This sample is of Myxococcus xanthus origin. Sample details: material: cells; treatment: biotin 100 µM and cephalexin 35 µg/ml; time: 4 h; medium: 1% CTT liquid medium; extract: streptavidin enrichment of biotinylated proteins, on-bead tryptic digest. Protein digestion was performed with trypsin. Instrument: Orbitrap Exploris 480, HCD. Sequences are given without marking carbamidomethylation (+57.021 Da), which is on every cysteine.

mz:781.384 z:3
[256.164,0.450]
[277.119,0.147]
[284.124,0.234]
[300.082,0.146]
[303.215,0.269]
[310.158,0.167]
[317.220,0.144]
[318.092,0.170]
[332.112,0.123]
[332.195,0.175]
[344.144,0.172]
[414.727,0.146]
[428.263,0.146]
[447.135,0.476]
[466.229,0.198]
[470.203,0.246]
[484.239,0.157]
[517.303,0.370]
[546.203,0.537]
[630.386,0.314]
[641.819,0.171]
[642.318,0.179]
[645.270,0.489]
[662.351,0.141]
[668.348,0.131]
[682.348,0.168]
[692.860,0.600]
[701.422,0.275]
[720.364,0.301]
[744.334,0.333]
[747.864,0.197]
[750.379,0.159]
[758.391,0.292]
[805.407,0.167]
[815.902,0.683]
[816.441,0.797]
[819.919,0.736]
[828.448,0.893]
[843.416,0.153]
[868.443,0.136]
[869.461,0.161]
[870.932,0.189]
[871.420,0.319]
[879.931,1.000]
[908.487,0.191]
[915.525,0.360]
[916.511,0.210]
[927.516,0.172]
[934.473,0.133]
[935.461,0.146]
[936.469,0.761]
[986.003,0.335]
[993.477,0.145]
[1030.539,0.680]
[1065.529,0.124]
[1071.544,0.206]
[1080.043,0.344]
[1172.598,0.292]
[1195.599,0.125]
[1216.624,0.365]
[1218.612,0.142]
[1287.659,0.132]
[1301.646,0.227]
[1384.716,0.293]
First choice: DSDEVVVVDPAWDVDAIAEAVK, 0.99
Calculated monoisotopic mass: 2341.1325 Da
Share of listed intensity explained: 43%
Backbone bonds with an ion: 16 of 21
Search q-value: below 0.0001
Taxon: Myxococcus xanthus
Order taken from the database: D1-D3, A18-E19, A20-K22
Fragment annotation: 317.220: y3, 517.303: y5, 630.386: y6, 701.422: y7, 816.441: y8, 915.525: y9, 1030.539: y10, 1216.624: y11, 1287.659: y12, 1384.716: y13, 692.860: y13^2, 750.379: y14^2, 318.092: b3, 447.135: b4, 546.203: b5, 645.270: b6, 744.334: b7, 843.416: b8, 300.082: b3-H2O, 256.164: internal-AIA, 284.124: internal-DPA, 332.112: internal-SDE, 344.144: internal-DEV, 470.203: internal-DPAW